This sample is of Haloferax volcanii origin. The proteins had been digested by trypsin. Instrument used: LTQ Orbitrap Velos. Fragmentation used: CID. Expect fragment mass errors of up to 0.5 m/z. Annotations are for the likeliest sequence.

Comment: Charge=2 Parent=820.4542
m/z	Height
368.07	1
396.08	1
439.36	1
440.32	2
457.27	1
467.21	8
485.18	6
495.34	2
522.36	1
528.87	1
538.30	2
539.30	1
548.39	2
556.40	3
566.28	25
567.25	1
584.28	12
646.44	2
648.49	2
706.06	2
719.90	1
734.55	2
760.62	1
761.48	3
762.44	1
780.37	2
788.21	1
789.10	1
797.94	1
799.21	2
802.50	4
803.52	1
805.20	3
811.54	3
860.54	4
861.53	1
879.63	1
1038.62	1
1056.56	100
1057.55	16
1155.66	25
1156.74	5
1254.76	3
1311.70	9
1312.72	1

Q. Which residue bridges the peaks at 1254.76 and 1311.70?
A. The residue matching the gap of 56.94 is glycine (G), residue mass 57.02.

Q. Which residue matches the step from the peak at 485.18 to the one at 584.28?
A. That is a gap of 99.10, so it matches valine (V) (residue mass 99.07).

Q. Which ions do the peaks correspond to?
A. 761.48 y7, 860.54 y8 +V, 1056.56 y10 +PV, 1155.66 y11 +V, 1254.76 y12 +V, 1311.70 y13 +G, 706.06 y14^2 +V, 485.18 b6, 584.28 b7 +V, 780.37 b9 +PV, 467.21 b6-18, 566.28 b7-18, 556.40 a7, 811.54 precursor-18^2, 567.25 b7-18 isotope, 1057.55 y10 isotope, 1156.74 y11 isotope, 1312.72 y13 isotope

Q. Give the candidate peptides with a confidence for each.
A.
  ATGVGVVPVVDATDLAR (0.99)

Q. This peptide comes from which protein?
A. N-(5'-phosphoribosyl)anthranilate isomerase (trpF, P52563), residues 98 to 114.

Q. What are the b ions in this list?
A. b6, b7 and b9.

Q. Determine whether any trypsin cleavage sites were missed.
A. None present.